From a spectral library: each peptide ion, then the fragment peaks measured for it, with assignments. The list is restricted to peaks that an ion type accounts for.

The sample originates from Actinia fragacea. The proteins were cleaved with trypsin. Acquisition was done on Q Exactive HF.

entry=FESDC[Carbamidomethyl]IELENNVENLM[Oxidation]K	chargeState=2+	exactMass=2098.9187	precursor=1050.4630
m/z	Intensity	Ion
120.080	31	Imm-F
130.085	28	y1-NH3
147.112	30	y1
243.134	29	internal IE
249.122	76	a2
277.117	100	b2
294.146	45	y2
363.093	54	internal SDC[Carbamidomethyl]
403.163	33	internal C[Carbamidomethyl]IE
461.163	29	b4-H2O
476.176	30	internal SDC[Carbamidomethyl]I
479.175	36	b4
521.274	67	y4
639.208	32	b5
650.314	59	y5
863.416	33	y7
977.466	46	y8
1042.514	36	y9-CH4SO
1106.509	90	y9
1155.592	33	y10-CH4SO
1219.588	54	y10
1284.634	42	y11-CH4SO
1348.629	75	y11
//
Match confidence: 0.99

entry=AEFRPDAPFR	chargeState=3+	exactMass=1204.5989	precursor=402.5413
m/z	Intensity	Ion
102.055	37	Imm-E
120.081	18	Imm-F
173.091	52	a2
175.118	39	y1
201.086	15	b2
304.175	11	y2-H2O
322.185	8	y2
419.238	14	y3
490.275	45	y4
503.264	100	y8++
516.254	26	internal FRPD
558.780	18	y9-H2O++
567.785	29	y9++
587.291	13	y5-H2O
702.353	27	y6
716.332	8	b6
//
Match confidence: 0.99

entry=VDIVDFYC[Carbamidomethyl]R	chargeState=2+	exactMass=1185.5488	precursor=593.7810
m/z	Intensity	Ion
120.080	51	Imm-F
136.075	9	Imm-Y
175.118	13	y1
185.164	18	internal IV-CO
187.107	17	a2
201.122	9	internal DI-CO
213.158	5	internal IV
215.102	43	b2
229.117	6	internal DI
235.107	12	internal DF-CO
263.101	48	internal DF
300.190	6	a3
318.121	11	y2-NH3
328.185	31	b3
335.147	6	y2
362.169	5	internal VDF
481.183	8	y3-NH3
498.210	15	y3
645.277	69	y4
743.277	3	y5-NH3
760.303	100	y5
859.372	80	y6
972.455	33	y7
1087.482	28	y8
//
Match confidence: 0.99

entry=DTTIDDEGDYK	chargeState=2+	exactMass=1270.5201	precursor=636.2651
m/z	Intensity	Ion
129.102	26	y1-H2O
130.086	12	y1-NH3
136.074	26	Imm-Y
147.112	20	y1
189.086	42	a2
199.070	28	b2-H2O
217.081	24	b2
300.117	62	b3-H2O
310.174	54	y2
482.222	13	y4
611.263	22	y5
726.290	27	y6
841.316	100	y7
954.398	46	y8
1055.446	33	y9
//
Match confidence: 0.99

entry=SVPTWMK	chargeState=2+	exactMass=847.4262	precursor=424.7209
m/z	Intensity	Ion
129.102	16	y1-H2O
130.086	8	y1-NH3
147.112	20	y1
159.091	14	Imm-W
159.112	100	a2
171.112	5	internal PT-CO
187.107	15	b2
199.107	6	internal PT
278.152	11	y2
288.132	5	internal TW
331.668	28	y5++
367.174	15	internal PTW-H2O
385.185	17	internal PTW
464.230	16	y3
565.275	18	y4
644.317	4	y5-H2O
662.329	40	y5
//
Match confidence: 0.95

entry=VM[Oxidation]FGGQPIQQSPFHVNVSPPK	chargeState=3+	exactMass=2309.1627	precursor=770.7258
m/z	Intensity	Ion
101.071	22	Imm-Q
120.081	35	Imm-F
129.102	21	y1-H2O
147.112	26	y1
244.164	26	y2
247.110	75	b2
339.201	23	internal QPI
341.216	100	y3
428.247	21	y4
641.358	18	y6
724.360	46	y13-NH3++
837.947	81	y15++
1032.534	32	y19++
1121.607	37	y10
1208.642	23	y11
1336.690	17	y12
//
Match confidence: 0.99